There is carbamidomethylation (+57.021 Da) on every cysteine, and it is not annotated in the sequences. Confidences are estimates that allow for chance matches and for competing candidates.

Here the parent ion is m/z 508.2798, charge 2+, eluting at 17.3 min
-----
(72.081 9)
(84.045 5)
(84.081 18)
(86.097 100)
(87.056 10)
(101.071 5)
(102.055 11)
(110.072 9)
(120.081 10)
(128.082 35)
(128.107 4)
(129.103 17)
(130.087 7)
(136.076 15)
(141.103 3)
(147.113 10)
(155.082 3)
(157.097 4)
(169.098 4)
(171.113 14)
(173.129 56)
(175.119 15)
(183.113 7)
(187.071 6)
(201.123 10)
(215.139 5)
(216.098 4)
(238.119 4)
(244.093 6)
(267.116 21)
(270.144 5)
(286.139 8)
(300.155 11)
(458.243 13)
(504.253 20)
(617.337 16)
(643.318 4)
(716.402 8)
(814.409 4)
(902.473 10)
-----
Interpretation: IGEVIGGSQR
How sure: almost certain, 99%
Modifications: none
Formula: C42H74N14O15
Precursor mass error: -0.7 ppm
Bond coverage: 6 of 9
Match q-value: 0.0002
Neutral mass: 1014.545 Da
Order not shown by the fragments: G6-Q9
Ions assigned: imm(V) at 72.081, imm(E-H2O) at 84.045, imm(L/I) at 86.097, imm(Q) at 101.071, imm(E) at 102.055, b2 at 171.113, y1 at 175.119, int GEV at 286.139, b3 at 300.155, y5 at 504.253, y6 at 617.337, y7 at 716.402, y9 at 902.473

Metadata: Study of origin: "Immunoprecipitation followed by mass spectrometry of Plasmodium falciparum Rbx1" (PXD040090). The sample material stems from Plasmodium falciparum 3D7. Sample conditions: genotype: episomal PfRbx1-myc expression; treatment: Myc-Trap immunoprecipitation; extract: anti-Myc immunoprecipitate eluate. Proteins were digested with trypsin. Acquisition: HCD on Q Exactive HF.